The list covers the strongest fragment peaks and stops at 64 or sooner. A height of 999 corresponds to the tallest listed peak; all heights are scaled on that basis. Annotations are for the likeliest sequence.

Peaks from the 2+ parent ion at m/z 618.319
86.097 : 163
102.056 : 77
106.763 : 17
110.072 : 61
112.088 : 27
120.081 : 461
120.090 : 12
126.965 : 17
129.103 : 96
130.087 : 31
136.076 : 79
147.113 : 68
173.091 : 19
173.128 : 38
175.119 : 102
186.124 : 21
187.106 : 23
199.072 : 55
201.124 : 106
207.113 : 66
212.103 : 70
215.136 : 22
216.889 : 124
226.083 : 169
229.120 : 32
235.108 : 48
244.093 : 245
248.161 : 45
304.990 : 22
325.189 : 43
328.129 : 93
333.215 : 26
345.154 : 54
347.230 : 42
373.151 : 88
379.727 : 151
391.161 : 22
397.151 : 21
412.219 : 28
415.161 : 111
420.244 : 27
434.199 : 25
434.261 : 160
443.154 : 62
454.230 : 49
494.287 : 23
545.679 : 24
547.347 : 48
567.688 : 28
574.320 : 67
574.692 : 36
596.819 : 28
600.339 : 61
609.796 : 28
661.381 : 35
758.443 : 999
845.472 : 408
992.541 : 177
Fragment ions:
y1: 147.11
y2: 248.16
y3: 347.23
y4: 434.26
y5: 547.35
y6: 661.38
y7: 758.44
y7++: 379.73
y8: 845.47
y9: 992.54
b2: 244.09
b3: 391.16
y1-H2O: 129.10
y1-NH3: 130.09
b2-H2O: 226.08
b3-H2O: 373.15
a1: 102.06
int. LS-CO: 173.13
int. SV: 187.11
int. LS: 201.12
int. FS-CO: 207.11
int. PN: 212.10
int. FS: 235.11
int. PNL: 325.19
int. SPNL: 412.22
Imm-L/I: 86.10
Imm-F: 120.08
Possible sequences:
- ENFSPNLSVTK | 99%
Mods: none; Theoretical neutral mass: 1234.6194 Da; Intensity explained: 74%; Backbone bonds with an ion: 9 of 10; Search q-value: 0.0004; Source protein: Zinc finger protein 791 (ZNF791, Q3KP31); Organism: Homo sapiens; Neutral mass: 1234.623 Da

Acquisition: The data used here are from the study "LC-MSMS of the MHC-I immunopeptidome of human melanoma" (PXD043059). The origin of the sample is Homo sapiens. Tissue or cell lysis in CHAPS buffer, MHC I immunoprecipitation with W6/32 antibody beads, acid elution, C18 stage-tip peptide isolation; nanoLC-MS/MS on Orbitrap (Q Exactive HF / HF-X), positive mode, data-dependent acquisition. The sample: extract: MHC class I immunoprecipitated peptides. Digestion protocol: none (no protease).